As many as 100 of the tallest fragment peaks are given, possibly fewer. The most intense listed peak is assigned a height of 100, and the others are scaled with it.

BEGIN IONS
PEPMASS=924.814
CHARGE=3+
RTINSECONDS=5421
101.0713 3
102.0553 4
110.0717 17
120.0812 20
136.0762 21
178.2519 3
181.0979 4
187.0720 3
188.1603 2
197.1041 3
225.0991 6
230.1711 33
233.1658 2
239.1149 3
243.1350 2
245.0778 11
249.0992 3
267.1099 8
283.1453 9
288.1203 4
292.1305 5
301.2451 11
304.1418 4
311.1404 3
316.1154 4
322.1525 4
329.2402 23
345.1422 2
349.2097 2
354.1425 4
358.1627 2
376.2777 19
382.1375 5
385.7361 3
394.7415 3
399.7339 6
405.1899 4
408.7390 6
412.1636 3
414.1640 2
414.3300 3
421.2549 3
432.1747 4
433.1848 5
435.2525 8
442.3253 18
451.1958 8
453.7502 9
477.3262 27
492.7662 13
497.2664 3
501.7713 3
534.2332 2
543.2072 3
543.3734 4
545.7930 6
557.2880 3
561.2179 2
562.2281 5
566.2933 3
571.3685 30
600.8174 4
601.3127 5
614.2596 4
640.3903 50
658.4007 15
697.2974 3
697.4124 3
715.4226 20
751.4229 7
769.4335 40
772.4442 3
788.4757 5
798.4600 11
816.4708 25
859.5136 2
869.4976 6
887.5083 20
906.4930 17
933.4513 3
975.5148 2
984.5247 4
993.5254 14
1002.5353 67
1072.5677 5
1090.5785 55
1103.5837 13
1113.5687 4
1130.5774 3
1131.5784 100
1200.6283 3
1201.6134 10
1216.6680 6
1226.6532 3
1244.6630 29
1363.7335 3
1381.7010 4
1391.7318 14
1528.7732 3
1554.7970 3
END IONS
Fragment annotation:
b_9	1131.58
b_8	1002.54
y_7	1090.58
y_3	640.39
y_4	769.43
tag ion	230.17
b_3	571.37
b_10	1244.66
y_2	477.33
b_6	816.47
b_1	329.24
immonium Y	136.08
b_7	887.51
b_5	715.42
immonium F	120.08
y_1	376.28
b_2	442.33
immonium H	110.07
y_5	906.49
b_4	658.40
y_6	993.53
b_11	1391.73
a_9	1103.58
int DE	245.08
b_6-H2O	798.46
a_1	301.25
y_8-NH3	1201.61
int FY-CO	283.15
y_5++	453.75
int PSHE	451.20
int HE	267.11
y_4-H2O	751.42
int SH	225.10
y_7++	545.79
a_10	1216.67
b_7-H2O	869.50
y_8-NH3++	601.31
a_6	788.48
y_7-H2O	1072.57
int YQ	292.13
int SHE	354.14
b_8-H2O	984.52
int PSH-H2O	304.14
b_9-H2O	1113.57
int ADE	316.12
int PSHEY	614.26
immonium E	102.06
int TAD	288.12
y_9	1381.70
y_8-H2O++	600.82
a_3	543.37
int PSH	322.15
int SH-CO	197.10
a_11	1363.73
b_12	1554.80
int AD	187.07
b_5-H2O	697.41
int FY	311.14
y_8-H2O	1200.63
int HE-CO	239.11
y_6++	497.27
a_2	414.33
int HE-H2O	249.10
immonium Q	101.07
y_10	1528.77
b_10-H2O	1226.65
y_6-H2O	975.51
int GTAD	345.14
a_7	859.51
int IE	243.14
int DEI	358.16
Best match: (tmt)-VIESGTADEIFYQPSHEYTK(tmt)
Estimated confidence: 99%
Molecular formula: C120[13C]8H192N26[15N]2O40; Matched intensity: 89%; Organism: Desulfitobacterium hafniense

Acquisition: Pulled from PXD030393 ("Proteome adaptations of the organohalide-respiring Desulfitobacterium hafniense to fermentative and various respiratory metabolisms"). The sample derives from Desulfitobacterium hafniense DCB-2. Recorded for this sample: strain: DCB-2; material: cells; extract: OFF-Gel peptide fraction; fraction: 02. Cleaved with trypsin. Tandem mass spectra were obtained on Orbitrap Fusion Lumos by means of HCD fragmentation.